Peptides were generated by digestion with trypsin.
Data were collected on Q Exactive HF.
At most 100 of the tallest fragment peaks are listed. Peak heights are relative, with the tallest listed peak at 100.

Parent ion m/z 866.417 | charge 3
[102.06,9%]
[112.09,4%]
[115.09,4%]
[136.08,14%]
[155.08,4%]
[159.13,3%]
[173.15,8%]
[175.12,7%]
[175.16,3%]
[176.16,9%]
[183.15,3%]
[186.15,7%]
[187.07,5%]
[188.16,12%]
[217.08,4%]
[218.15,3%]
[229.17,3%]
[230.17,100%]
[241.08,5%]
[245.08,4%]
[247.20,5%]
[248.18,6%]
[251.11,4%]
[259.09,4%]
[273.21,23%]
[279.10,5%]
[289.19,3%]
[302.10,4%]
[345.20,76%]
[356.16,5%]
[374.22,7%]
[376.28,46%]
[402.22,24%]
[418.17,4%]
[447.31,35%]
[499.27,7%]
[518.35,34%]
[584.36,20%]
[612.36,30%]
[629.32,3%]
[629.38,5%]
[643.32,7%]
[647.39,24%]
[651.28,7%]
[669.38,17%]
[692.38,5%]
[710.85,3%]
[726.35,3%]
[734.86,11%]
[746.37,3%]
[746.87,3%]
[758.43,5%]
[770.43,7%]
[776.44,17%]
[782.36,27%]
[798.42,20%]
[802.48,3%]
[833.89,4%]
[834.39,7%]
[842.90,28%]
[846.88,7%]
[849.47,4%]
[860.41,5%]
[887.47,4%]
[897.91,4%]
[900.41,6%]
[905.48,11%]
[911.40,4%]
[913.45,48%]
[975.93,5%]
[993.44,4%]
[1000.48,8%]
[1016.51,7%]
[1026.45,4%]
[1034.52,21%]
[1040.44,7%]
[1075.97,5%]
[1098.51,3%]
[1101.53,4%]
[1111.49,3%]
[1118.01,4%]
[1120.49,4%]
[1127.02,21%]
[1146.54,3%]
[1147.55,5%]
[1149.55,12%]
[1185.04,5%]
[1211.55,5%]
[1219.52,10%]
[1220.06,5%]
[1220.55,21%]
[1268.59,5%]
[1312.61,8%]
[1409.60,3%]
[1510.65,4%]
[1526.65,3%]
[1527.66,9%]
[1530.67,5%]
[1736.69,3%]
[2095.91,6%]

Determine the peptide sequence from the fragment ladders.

Precursor m/z 866.417 at 3+ works out to 2596.229 Da neutral mass.

With water plus a proton (19.018) as the starting point, the y ladder from the C-terminus reads:
y1 376.28: +357.26 = K(+229.16)
y2 447.31: +71.03 = A
y3 518.35: +71.04 = A
y4 647.39: +129.04 = E
y5 776.44: +129.05 = E
y6 905.48: +129.04 = E
y7 1034.52: +129.04 = E
y8 1149.55: +115.03 = D
y9 1312.61: +163.06 = Y
Step from the final y ion to the whole peptide (MH+): 1284.63 = a gap that this step does not resolve

b-ion ladder, read starting at the N-terminus, from a single proton (1.007):
b1 345.20: +344.19 = D with the terminal +229.16
b2 402.22: +57.02 = G
b3 499.27: +97.05 = P
b4 612.36: +113.09 = L/I
b5 669.38: +57.02 = G
b6 798.42: +129.04 = E
b7 913.45: +115.03 = D
b8 1000.48: +87.03 = S

Joining the ladders at b 1000.48 and y 1312.61: 285.15 = possibly E + R, or V + W

Partial sequence: [TMT6plex]-DGPLGEDS<gap 285.15>YDEEEEAAK[TMT6plex]. Read L as L or I.

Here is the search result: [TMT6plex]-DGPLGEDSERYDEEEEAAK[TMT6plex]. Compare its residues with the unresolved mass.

ER accounts for the 285.15 gap (calc. 285.144).
The whole peptide comes to 2596.218 Da, against 2596.229 measured.

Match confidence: 99%
Interpreted peaks: cleaved tag at 230.17; b1 at 345.20; b7 at 913.45; y1 at 376.28; y2 at 447.31; y3 at 518.35; b4 at 612.36; y12++ at 842.90; b12++ at 782.36; b2 at 402.22; y4 at 647.39; y7 at 1034.52; y18++ at 1127.02; b6 at 798.42; a4 at 584.36; y5 at 776.44; b5 at 669.38; imm Y at 136.08; y8 at 1149.55; y6 at 905.48; y10++ at 734.86; imm E at 102.06; y9 at 1312.61; b8 at 1000.48; b3 at 499.27; a2 at 374.22; y7-H2O at 1016.51; b13++ at 846.88; b10++ at 643.32; b16++ at 1040.44; y12-NH3++ at 834.39; a6 at 770.43; y13++ at 900.41; y4-H2O at 629.38; b10-NH3 at 1268.59; int. GE at 187.07; y5-H2O at 758.43; b17++ at 1075.97; b15++ at 975.93; int. YD at 279.10; int. EE-H2O at 241.08; p-H2O+++ at 860.41; y18-H2O++ at 1118.01; imm R-NH3 at 112.09; y15++ at 993.44; int. ED at 245.08; int. GP at 155.08; int. EE at 259.09; b14++ at 911.40; y6-H2O at 887.47; int. SE at 217.08; int. GED at 302.10; y12-H2O++ at 833.89; b18++ at 1111.49; y10-NH3++ at 726.35; y17++ at 1098.51